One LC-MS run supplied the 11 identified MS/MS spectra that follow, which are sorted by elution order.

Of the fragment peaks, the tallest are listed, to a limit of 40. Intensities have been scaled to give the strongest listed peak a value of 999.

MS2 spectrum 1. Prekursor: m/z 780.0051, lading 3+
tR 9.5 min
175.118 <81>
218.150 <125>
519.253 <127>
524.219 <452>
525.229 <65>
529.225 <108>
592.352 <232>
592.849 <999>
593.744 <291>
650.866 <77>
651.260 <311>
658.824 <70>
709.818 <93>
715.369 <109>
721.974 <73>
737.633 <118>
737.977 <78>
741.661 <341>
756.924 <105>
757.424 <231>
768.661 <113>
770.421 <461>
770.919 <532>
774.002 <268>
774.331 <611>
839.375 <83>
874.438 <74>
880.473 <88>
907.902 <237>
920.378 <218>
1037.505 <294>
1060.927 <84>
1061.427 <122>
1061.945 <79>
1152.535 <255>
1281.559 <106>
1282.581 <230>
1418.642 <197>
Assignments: {"y2": 218.150, "y7": 874.438, "y8": 1037.505, "y8++": 519.253, "y9": 1152.535, "y10": 1281.559, "y11": 1418.642, "y11++": 709.818, "y13++": 839.375, "y14++": 907.902, "y17+++": 741.661, "b4": 524.219, "b7": 920.378, "b8++": 529.225, "b9++": 593.744, "b10++": 651.260, "b16++": 1060.927, "parent-H2O+++": 774.002, "parent-NH3+++": 774.331, "b16++ 13C": 1061.427}
Top hit: DRHDHC[Carbamidomethyl]VHEDYNQREEAK, probability 90%
Molecular formula: C94H140N34O35S; Error: -0.3 ppm; Backbone bonds with an ion: 9 of 17; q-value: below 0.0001

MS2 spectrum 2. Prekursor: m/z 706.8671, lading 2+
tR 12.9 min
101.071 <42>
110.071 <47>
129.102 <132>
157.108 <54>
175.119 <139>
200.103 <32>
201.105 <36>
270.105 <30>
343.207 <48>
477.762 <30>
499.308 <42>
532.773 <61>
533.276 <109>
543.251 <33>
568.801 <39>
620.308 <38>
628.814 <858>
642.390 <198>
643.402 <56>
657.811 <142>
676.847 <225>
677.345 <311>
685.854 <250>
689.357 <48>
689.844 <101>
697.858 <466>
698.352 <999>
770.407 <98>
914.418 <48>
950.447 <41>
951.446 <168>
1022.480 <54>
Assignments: {"y1": 175.119, "y3": 343.207, "y4": 499.308, "y10++": 628.814, "b4": 543.251, "b7": 914.418, "y1-H2O": 157.108, "parent-H2O++": 697.858, "parent-NH3++": 698.352, "imm Q": 101.071}
Top hit: REQEELERPAR, probability 99%
Molecular formula: C57H97N21O21; Error: +2.0 ppm; Backbone bonds with an ion: 5 of 10; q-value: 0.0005

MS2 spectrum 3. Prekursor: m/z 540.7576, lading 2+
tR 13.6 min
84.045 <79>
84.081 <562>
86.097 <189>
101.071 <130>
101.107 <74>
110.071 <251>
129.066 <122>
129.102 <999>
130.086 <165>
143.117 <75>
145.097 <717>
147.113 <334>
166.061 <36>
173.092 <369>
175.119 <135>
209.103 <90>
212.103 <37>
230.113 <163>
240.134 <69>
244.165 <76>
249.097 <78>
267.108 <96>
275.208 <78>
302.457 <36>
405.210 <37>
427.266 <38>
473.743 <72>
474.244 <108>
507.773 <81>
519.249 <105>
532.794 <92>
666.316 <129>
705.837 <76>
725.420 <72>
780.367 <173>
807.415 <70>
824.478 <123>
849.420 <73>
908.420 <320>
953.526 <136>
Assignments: {"y1": 147.113, "y4": 405.210, "y5": 519.249, "y6": 666.316, "y7": 780.367, "y9": 908.420, "b2": 173.092, "b3": 230.113, "y1-H2O": 129.102, "y1-NH3": 130.086, "b3-H2O": 212.103, "a2": 145.097, "imm K-NH3": 84.081, "imm K": 101.107}
Top hit: TAGANFNNGSK, probability 99%
Molecular formula: C44H69N15O17; Error: +1.0 ppm; Backbone bonds with an ion: 7 of 10; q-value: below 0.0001

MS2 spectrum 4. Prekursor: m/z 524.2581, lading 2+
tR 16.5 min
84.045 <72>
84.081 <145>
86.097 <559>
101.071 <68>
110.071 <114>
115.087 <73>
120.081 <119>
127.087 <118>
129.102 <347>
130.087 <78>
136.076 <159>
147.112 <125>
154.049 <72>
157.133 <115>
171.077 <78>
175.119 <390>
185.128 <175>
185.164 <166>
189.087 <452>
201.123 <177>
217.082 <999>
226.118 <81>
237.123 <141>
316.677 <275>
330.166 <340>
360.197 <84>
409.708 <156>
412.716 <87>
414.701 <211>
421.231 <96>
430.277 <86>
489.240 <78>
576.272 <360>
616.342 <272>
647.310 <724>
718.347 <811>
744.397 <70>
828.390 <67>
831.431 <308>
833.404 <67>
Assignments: {"y1": 175.119, "y3": 360.197, "y4": 489.240, "y5": 576.272, "y6": 647.310, "y7": 718.347, "y8": 831.431, "b2": 217.082, "b3": 330.166, "a2": 189.087, "internal LA-CO": 157.133, "internal LA": 185.128, "imm E-H2O": 84.045, "imm L/I": 86.097}
Top hit: SELAASENAR, probability 99%
Molecular formula: C41H70N14O18; Error: +2.3 ppm; Backbone bonds with an ion: 7 of 9; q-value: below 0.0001

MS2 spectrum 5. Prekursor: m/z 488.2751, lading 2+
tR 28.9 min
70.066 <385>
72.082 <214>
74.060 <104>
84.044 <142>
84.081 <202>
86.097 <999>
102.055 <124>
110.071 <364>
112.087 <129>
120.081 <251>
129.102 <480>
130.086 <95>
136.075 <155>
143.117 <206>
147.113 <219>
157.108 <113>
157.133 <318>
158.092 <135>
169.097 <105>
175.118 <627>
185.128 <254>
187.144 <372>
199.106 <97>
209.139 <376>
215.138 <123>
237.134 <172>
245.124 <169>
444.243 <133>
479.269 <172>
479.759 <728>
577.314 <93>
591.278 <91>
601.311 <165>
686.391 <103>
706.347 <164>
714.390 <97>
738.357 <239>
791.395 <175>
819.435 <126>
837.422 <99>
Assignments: {"y1": 175.118, "y5": 577.314, "y6": 706.347, "y7": 819.435, "b5": 601.311, "b6": 714.390, "y1-H2O": 157.108, "y1-NH3": 158.092, "y2-NH3": 245.124, "parent-H2O++": 479.269, "parent-NH3++": 479.759, "imm E-H2O": 84.044, "imm L/I": 86.097, "imm E": 102.055, "imm R-NH3": 112.087}
Top hit: RLEAMLSR, probability 99%
Molecular formula: C40H74N14O12S; Error: +2.6 ppm; Backbone bonds with an ion: 6 of 7; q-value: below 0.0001

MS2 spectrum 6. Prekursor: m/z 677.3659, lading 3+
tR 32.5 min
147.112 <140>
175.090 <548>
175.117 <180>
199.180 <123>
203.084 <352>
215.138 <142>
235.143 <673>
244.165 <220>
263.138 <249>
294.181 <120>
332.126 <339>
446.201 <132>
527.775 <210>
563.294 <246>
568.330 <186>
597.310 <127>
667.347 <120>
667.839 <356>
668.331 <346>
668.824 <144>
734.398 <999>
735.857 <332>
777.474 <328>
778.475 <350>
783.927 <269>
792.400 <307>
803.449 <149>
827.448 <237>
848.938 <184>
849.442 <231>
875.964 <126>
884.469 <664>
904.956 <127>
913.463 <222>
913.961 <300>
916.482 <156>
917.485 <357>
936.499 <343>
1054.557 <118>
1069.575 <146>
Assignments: {"y1": 147.112, "y2": 244.165, "y10++": 568.330, "y14++": 734.398, "y15++": 783.927, "y16++": 827.448, "y17++": 884.469, "b2": 263.138, "b4-H2O": 446.201, "a2": 235.143}
Top hit: YVNSVGSSTPRPQVVQSPK, probability 90%
Molecular formula: C88H144N26O29; Error: +8.2 ppm; Backbone bonds with an ion: 7 of 18; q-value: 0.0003

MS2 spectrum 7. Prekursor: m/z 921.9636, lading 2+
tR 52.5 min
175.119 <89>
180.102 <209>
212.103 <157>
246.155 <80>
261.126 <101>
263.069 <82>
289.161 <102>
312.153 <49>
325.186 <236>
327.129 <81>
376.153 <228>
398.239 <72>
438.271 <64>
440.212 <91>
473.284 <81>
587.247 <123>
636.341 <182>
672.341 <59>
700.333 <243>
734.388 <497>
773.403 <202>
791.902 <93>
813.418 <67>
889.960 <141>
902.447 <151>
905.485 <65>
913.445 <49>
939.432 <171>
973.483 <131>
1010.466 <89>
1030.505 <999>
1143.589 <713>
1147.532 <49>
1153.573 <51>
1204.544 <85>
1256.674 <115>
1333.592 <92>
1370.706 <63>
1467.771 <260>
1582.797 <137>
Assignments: {"y1": 175.119, "y2": 246.155, "y4": 473.284, "y5": 636.341, "y6": 773.403, "y7": 902.447, "y8": 973.483, "y9": 1030.505, "y10": 1143.589, "y11": 1256.674, "y12": 1370.706, "y13": 1467.771, "y13++": 734.388, "y14": 1582.797, "y14++": 791.902, "b2": 261.126, "b3": 376.153, "b5": 587.247, "b6": 700.333, "b7": 813.418, "b3-CH4SO": 312.153, "a6": 672.341, "parent-CH4SO++": 889.960, "parent-NH3++": 913.445, "internal PN": 212.103, "internal M[Oxidation]D": 263.069, "internal PNI": 325.186, "internal DPN": 327.129, "internal PNII": 438.271, "internal DPNI": 440.212}
Top hit: IM[Oxidation]DPNIIGAEHYNIAR, probability 99%
Molecular formula: C80H127N23O25S; Error: +1.8 ppm; Backbone bonds with an ion: 13 of 15; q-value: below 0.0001
Probably mixed in: VLNAIEGHAPFQYDNR [z=2] - y2 289.161, b4 398.239, b9 905.485, y7 939.432, y8 1010.466, y9 1147.532, y10 1204.544, y11 1333.592

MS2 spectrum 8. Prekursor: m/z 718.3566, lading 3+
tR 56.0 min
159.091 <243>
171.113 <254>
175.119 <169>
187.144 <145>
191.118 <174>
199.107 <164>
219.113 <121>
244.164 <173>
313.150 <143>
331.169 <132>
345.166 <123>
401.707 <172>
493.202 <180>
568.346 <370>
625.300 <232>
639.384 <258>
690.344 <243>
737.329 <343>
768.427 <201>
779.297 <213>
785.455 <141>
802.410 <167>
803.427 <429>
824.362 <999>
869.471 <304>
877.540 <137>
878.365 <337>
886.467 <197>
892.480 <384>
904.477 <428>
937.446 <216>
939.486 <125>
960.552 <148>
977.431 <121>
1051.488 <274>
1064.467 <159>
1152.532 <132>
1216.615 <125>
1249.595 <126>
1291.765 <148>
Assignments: {"y7": 737.329, "y8": 824.362, "y9": 937.446, "y10": 1051.488, "y11": 1152.532, "y12": 1249.595, "y12++": 625.300, "b2": 219.113, "b6": 690.344, "b7": 803.427, "b8": 904.477, "b11": 1216.615, "b8-H2O": 886.467, "a2": 191.118, "internal TP-CO": 171.113, "internal TP": 199.107, "internal PTN": 313.150}
Top hit: AFDKDLITPTNLSSDEASTK, probability 90%
Molecular formula: C92H149N23O36; Error: -2.6 ppm; Backbone bonds with an ion: 9 of 19; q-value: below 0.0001

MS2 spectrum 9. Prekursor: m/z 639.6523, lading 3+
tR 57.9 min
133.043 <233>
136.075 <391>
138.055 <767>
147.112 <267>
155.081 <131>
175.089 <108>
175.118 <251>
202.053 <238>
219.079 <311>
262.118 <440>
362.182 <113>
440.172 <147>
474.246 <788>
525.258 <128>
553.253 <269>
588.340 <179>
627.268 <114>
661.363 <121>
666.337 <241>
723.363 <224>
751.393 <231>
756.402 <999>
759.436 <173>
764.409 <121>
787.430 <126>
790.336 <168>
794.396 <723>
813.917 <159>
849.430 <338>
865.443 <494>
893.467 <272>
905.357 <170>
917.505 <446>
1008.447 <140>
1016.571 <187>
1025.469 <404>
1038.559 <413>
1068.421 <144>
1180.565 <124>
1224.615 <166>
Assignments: {"y1": 175.118, "y5": 627.268, "y6": 790.336, "y7": 905.357, "y8": 1068.421, "imm Y": 136.075}
Top hit: QKPVPVSIYDYYDSSR, probability 90%; else AM[Oxidation]ADPEVQSILRDPAMR via the M+1 peak, probability 5%
Another sequence also explains some of the peaks.
Molecular formula: C87H129N21O28; Error: +1.8 ppm; Backbone bonds with an ion: 5 of 15; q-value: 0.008

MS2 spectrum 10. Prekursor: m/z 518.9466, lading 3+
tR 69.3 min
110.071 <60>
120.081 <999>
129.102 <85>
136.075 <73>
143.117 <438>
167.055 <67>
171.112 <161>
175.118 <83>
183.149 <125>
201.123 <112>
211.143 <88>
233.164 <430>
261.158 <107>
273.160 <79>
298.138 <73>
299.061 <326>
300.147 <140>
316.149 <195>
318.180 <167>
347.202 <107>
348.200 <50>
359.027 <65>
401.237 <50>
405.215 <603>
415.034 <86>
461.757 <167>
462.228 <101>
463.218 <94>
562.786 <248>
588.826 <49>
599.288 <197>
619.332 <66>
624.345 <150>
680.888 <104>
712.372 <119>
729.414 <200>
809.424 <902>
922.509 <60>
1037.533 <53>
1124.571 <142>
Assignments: {"y1": 175.118, "y3": 347.202, "y4": 462.228, "y5": 599.288, "y5++": 300.147, "y6": 712.372, "y7": 809.424, "y7++": 405.215, "y8": 922.509, "y8++": 461.757, "y9": 1037.533, "y10": 1124.571, "y10++": 562.786, "y11++": 619.332, "b2": 171.112, "b3": 318.180, "a2": 143.117, "internal IP-CO": 183.149, "internal IS": 201.123, "internal IP": 211.143, "internal LF-CO": 233.164, "internal LF": 261.158, "internal ISD-H2O": 298.138, "internal ISD": 316.149, "internal PLH": 348.200, "internal FISD": 463.218, "imm H": 110.071, "imm F": 120.081}
Top hit: GLFISDIPLHDATR, probability 99%
Molecular formula: C70H111N19O21; Error: -1.4 ppm; Backbone bonds with an ion: 11 of 13; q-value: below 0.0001

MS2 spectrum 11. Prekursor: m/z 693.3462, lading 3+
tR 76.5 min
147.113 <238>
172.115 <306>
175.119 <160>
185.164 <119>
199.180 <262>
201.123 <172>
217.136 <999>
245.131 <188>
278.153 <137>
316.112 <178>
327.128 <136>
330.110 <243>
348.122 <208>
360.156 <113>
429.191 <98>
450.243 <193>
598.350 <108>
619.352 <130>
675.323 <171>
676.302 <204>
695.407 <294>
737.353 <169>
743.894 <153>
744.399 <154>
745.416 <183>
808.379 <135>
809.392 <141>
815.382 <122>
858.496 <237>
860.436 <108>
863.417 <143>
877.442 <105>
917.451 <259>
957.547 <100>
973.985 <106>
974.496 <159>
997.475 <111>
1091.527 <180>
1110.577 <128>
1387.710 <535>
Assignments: {"y1": 147.113, "y2": 278.153, "y5": 619.352, "y7": 863.417, "y9": 1091.527, "y12": 1387.710, "y13++": 743.894, "y16++": 917.451, "y17++": 973.985, "b2": 245.131, "b3": 360.156, "a2": 217.136, "internal DTM-H2O": 330.110, "internal DTM": 348.122, "y13++ 13C": 744.399}
Top hit: MLDTMVPAKDIEDVEIMK, probability 99%
Molecular formula: C89H152N20O30S3; Error: +1.1 ppm; Backbone bonds with an ion: 10 of 17; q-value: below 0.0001

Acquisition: Species sampled: Nasonia vitripennis. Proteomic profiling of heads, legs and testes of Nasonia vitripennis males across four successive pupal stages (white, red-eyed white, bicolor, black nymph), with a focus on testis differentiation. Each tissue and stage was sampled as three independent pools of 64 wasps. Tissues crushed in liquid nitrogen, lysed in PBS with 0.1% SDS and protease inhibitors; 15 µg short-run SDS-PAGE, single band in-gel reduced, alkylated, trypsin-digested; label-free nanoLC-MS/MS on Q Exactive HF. Proteins were digested with trypsin. Instrument: Q Exactive HF.